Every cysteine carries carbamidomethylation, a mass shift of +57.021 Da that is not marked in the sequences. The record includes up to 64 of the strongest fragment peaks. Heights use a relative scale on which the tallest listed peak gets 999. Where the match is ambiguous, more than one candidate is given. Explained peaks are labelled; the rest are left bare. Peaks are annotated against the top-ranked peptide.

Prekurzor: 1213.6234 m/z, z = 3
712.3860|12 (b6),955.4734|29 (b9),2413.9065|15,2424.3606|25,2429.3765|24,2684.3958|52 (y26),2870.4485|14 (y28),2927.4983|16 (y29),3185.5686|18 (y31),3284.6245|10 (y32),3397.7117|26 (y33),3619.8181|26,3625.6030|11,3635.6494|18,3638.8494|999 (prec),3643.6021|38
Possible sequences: {"LQIVEEGGEPEAIINALGPKPNIPAGAPDDETVER": "60%"}
Observed mass: 3637.848 Da

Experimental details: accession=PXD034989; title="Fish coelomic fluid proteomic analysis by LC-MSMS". Protein digestion was performed with trypsin. MS instrument: timsTOF Pro.